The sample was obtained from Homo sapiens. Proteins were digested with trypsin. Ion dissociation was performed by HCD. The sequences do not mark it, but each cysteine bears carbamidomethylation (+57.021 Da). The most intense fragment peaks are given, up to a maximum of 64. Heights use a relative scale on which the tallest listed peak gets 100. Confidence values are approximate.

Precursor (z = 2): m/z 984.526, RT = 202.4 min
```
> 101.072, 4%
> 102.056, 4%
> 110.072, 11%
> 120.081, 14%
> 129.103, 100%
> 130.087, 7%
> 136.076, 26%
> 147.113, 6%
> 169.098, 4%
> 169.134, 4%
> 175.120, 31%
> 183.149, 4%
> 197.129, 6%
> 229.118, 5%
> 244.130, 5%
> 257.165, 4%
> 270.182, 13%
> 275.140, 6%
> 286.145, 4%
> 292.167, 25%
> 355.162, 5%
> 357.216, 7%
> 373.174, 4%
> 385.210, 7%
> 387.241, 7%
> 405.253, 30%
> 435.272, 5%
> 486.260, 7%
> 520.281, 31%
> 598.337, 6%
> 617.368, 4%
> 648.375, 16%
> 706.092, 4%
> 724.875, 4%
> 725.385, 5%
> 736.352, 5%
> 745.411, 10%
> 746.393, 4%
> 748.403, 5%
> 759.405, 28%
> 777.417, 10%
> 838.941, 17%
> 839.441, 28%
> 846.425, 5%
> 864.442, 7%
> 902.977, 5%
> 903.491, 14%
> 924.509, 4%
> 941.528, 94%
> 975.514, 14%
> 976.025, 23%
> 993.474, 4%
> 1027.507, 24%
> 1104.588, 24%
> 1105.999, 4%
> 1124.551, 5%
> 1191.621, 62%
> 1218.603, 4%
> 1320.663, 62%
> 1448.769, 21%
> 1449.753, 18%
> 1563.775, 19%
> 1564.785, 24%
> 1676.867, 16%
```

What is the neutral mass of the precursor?
The m/z less the proton mass (1.00728), all multiplied by 2, is 1967.037 Da.

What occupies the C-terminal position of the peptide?
The residue is arginine (R).

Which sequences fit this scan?
YKLDKESYPVFYLFR
Probability correct: 0.99

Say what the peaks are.
102.056 (imm. E) | 120.081 (imm. F) | 136.076 (imm. Y) | 169.134 (PV-28 internal) | 175.120 (y_1) | 197.129 (PV internal) | 229.118 (LD internal) | 244.130 (DK internal) | 275.140 (b_2-17) | 292.167 (b_2) | 355.162 (DKE-18 internal) | 357.216 (KLD internal) | 373.174 (DKE internal) | 387.241 (b_3-18) | 405.253 (b_3) | 435.272 (y_3) | 486.260 (LDKE internal) | 520.281 (b_4) | 598.337 (y_4) | 648.375 (b_5) | 724.875 (y_11^2+) | 745.411 (y_5) | 759.405 (b_6-18) | 777.417 (b_6) | 838.941 (y_13^2+) | 839.441 (y_13^2+ isotope) | 846.425 (b_7-18) | 864.442 (b_7) | 902.977 (y_14^2+) | 924.509 (y_7-17) | 941.528 (y_7) | 975.514 (parent-18^2+) | 1027.507 (b_8) | 1104.588 (y_8) | 1124.551 (b_9) | 1191.621 (y_9) | 1320.663 (y_10) | 1448.769 (y_11) | 1563.775 (y_12) | 1564.785 (y_12 isotope) | 1676.867 (y_13)

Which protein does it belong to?
Endoplasmic reticulum resident protein 29 (ERP29, P30040), residues 108 to 122.

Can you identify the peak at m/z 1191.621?
mz=1191.621; ion=y_9; description=the last 9 residues (SYPVFYLFR), charge 1+

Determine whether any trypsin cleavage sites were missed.
2, namely after K2 and K5.